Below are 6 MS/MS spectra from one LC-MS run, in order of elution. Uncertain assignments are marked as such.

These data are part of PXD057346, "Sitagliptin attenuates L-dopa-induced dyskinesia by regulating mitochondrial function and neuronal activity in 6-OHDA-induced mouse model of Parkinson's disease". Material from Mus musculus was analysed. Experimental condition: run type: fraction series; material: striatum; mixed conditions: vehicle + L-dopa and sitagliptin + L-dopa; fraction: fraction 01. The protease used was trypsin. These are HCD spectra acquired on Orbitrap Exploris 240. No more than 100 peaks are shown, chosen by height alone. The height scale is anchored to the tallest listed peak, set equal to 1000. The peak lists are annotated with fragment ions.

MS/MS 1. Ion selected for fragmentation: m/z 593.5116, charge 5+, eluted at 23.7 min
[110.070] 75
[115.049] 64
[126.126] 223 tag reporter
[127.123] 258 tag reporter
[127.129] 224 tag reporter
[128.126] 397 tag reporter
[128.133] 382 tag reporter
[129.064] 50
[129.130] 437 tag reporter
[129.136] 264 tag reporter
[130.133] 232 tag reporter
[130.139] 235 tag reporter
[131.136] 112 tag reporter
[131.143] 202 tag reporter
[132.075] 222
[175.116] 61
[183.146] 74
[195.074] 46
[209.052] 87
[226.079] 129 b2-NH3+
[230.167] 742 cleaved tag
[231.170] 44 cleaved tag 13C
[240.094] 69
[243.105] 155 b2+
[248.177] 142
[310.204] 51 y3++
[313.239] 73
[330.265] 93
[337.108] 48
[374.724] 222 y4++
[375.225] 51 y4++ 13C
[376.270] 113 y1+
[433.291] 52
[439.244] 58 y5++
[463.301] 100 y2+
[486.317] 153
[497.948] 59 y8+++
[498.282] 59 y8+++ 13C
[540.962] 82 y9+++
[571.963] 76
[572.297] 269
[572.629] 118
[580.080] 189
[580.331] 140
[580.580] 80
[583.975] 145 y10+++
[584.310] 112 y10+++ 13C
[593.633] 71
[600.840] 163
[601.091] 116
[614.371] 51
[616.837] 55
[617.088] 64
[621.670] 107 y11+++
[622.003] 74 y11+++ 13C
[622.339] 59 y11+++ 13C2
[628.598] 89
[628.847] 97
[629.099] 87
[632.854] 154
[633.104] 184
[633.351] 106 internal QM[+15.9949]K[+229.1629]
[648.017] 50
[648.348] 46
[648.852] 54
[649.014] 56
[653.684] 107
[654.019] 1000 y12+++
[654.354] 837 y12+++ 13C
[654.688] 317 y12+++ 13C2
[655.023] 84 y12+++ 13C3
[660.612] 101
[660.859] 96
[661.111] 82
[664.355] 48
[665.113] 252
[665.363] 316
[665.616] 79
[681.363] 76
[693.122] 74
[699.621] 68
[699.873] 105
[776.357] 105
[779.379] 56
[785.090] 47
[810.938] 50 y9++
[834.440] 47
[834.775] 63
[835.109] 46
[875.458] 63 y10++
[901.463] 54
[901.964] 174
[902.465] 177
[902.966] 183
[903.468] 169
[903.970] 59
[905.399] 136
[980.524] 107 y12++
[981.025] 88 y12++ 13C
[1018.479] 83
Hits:
1. NQEQM[+15.9949]K[+229.1629]PLEEK[+229.1629]QEEERSK[+229.1629], 99%

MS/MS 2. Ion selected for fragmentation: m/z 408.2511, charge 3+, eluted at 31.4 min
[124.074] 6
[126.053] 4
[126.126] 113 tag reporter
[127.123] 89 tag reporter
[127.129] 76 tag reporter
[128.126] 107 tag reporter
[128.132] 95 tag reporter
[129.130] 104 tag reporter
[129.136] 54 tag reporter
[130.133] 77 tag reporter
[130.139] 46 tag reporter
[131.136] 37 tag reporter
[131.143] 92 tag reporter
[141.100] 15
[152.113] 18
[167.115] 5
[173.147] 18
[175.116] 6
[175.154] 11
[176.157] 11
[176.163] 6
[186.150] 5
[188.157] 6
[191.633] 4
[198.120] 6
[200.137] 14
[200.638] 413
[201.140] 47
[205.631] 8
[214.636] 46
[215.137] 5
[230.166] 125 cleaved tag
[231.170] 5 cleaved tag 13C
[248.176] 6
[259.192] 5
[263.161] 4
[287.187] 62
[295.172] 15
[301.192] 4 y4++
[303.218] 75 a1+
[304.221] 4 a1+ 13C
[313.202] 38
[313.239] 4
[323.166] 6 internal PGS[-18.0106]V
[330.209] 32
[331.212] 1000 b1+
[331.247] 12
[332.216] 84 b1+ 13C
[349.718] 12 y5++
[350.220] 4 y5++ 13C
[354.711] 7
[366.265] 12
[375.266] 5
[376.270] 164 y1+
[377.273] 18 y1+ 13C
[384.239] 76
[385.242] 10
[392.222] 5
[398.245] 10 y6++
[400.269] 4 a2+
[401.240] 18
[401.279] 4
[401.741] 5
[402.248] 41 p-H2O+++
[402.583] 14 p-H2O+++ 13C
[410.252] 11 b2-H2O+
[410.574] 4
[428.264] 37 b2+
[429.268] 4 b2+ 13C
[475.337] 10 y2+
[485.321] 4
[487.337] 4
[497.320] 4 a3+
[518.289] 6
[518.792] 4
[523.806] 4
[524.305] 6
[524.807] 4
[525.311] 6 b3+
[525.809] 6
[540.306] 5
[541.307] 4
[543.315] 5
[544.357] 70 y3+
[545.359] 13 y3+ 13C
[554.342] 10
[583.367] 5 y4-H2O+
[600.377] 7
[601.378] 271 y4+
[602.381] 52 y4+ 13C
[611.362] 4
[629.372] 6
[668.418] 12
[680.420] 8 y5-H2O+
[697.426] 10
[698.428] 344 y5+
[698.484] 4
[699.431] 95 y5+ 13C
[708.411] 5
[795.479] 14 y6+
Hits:
1. [+229.1629]-TPPPGS[-18.0106]VK[+229.1629], 90%

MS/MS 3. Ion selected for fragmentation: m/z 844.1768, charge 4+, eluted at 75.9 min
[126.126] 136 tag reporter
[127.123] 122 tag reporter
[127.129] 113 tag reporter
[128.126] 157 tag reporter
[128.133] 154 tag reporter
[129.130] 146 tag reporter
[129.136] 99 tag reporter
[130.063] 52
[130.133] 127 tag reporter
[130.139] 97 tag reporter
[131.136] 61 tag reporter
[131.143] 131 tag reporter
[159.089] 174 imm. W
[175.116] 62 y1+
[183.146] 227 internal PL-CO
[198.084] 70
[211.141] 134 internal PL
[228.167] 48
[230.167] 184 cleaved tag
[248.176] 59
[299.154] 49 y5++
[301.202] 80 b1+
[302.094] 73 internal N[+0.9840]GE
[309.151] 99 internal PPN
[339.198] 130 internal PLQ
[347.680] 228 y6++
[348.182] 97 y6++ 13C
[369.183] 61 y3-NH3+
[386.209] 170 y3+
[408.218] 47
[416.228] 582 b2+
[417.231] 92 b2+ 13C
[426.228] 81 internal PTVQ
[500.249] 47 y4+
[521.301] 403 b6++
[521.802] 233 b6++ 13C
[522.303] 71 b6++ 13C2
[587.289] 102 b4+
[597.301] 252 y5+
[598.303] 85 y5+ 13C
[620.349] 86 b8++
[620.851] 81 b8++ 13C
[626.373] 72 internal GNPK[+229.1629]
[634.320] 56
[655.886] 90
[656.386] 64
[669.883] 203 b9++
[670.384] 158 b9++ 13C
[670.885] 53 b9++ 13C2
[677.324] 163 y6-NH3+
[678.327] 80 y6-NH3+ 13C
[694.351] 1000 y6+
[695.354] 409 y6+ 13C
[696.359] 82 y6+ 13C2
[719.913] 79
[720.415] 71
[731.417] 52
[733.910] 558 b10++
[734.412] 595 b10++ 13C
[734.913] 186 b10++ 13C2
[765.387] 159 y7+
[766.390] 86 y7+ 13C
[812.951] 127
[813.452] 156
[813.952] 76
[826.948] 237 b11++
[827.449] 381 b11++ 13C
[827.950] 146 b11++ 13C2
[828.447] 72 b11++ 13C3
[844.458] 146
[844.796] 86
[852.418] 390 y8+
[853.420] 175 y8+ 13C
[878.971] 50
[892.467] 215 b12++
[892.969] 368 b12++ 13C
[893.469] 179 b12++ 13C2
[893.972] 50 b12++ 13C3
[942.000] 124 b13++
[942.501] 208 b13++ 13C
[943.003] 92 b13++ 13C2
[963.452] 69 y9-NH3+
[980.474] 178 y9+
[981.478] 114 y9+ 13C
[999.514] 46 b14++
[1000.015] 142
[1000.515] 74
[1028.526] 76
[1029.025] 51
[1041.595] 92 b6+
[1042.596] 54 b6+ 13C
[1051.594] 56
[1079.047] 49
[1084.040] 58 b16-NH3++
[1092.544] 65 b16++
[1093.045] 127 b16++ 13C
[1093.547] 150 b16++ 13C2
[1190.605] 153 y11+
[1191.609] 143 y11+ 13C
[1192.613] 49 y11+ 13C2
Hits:
1. [+229.1629]-AN[+0.9840]GNPK[+229.1629]PTVQWMVN[+0.9840]GEPLQSAPPNPNR, 99%

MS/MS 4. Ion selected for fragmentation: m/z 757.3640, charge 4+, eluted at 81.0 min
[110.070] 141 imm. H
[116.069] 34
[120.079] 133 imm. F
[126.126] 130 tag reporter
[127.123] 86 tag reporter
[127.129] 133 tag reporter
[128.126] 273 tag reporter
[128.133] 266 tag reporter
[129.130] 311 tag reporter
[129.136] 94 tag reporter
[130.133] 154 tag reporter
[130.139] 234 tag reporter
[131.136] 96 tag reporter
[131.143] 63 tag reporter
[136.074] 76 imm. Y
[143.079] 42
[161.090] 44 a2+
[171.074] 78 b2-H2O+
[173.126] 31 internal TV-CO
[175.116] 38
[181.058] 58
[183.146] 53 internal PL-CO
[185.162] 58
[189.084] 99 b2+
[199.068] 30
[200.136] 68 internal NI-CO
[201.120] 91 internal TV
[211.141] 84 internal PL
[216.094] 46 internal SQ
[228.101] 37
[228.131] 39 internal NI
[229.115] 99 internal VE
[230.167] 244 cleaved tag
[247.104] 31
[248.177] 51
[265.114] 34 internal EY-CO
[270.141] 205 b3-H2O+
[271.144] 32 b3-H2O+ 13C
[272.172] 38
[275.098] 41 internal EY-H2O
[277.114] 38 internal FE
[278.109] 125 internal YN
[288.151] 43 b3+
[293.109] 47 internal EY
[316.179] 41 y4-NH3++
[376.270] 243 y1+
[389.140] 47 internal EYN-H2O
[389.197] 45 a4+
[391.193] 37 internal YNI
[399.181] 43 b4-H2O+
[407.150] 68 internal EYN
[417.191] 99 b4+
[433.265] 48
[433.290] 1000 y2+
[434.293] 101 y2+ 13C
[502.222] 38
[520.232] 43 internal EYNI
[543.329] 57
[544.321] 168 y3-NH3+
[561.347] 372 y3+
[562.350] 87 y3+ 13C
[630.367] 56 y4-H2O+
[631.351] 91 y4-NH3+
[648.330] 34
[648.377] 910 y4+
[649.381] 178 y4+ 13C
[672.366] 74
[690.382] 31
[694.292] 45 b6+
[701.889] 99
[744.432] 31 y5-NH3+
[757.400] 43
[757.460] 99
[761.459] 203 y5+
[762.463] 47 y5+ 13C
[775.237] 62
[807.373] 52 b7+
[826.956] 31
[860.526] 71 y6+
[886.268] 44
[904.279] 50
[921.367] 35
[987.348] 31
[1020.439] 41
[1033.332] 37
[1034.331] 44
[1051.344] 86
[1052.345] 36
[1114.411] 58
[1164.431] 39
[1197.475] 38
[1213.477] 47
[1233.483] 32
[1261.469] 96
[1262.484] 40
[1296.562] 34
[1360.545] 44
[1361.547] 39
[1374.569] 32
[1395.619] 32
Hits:
1. STVEYNIFEGM[+15.9949]EC[+57.0215]HGSPLVVISQGK[+229.1629], 80%
2. STVEYNIFEGMEC[+57.0215]HGSP[+15.9949]LVVISQGK[+229.1629], 5%

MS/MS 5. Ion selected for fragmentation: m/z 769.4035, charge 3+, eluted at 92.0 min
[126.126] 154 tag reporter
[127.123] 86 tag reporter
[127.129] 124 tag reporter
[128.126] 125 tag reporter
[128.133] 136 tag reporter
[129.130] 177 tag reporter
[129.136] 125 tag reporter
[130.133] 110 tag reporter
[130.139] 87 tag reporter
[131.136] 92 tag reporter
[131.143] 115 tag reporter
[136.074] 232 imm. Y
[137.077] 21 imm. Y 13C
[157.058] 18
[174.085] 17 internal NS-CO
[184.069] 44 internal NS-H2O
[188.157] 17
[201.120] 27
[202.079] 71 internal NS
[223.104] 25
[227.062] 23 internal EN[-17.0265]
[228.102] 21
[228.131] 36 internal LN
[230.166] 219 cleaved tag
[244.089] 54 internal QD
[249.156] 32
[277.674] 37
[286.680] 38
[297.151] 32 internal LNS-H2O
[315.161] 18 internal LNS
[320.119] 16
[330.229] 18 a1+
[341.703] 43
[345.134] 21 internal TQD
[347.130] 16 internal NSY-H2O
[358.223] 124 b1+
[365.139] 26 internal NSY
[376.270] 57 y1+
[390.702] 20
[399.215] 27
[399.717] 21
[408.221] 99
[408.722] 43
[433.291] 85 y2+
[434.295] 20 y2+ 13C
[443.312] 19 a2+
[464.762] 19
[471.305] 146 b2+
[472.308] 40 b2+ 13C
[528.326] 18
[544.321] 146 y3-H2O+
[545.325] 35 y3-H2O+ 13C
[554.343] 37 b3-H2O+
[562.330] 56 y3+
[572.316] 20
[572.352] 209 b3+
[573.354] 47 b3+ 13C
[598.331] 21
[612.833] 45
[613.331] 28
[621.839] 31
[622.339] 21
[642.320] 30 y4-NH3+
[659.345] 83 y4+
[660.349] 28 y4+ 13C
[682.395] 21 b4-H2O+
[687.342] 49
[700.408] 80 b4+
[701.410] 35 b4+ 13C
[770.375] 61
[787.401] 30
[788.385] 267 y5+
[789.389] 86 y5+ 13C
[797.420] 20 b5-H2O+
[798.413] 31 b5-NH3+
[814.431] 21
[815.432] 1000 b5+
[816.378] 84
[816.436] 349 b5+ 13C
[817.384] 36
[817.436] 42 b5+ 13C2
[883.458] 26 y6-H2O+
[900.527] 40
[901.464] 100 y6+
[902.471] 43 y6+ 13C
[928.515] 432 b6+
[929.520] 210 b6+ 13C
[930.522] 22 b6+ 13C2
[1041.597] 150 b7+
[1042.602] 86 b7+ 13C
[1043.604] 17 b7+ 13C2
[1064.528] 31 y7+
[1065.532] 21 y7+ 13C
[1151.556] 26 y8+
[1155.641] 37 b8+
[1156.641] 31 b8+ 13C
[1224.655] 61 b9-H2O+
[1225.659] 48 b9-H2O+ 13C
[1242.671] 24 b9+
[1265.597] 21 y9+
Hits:
1. [+229.1629]-QLTQDLLNSYIEN[-17.0265]EGK[+229.1629], 75%

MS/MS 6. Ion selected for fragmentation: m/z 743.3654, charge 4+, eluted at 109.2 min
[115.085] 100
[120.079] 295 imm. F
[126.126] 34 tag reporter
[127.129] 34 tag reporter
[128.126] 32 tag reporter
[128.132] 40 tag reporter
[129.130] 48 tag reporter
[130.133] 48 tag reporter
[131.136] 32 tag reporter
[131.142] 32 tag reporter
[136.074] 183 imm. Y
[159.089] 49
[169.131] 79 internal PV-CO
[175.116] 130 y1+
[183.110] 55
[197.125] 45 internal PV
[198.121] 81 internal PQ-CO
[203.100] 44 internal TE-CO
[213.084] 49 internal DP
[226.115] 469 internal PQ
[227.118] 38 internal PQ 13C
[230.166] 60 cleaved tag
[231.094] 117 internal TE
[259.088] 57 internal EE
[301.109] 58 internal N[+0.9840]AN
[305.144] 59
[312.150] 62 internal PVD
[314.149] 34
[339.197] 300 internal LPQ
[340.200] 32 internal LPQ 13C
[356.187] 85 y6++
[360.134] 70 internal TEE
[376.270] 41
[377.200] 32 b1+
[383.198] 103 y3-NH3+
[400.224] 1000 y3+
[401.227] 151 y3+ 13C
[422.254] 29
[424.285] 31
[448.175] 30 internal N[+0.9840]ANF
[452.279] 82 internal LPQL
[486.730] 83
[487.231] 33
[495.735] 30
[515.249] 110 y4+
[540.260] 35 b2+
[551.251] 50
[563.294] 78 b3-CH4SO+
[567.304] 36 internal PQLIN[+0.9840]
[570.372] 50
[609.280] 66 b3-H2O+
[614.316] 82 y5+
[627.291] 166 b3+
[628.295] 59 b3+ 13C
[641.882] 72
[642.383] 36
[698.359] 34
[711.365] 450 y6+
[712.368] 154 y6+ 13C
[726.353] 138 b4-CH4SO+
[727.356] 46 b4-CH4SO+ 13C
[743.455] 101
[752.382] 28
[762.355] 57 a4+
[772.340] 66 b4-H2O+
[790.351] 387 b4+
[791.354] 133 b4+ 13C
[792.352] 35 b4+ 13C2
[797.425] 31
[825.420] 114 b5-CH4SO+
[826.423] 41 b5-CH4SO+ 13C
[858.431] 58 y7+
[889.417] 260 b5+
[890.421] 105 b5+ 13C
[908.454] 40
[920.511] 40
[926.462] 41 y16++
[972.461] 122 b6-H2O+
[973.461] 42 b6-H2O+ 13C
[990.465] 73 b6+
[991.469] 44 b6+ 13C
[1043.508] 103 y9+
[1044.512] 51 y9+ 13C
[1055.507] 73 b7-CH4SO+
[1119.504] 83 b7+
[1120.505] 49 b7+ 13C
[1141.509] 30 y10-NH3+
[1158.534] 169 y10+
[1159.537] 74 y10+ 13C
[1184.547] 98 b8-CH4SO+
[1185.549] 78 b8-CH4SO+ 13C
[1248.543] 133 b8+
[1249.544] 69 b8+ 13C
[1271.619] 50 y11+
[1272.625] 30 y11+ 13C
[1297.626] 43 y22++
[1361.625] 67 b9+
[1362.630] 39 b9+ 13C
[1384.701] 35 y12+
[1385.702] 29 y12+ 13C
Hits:
1. [+229.1629]-M[+15.9949]YSYVTEELPQLIN[+0.9840]ANFPVDPQR, 98%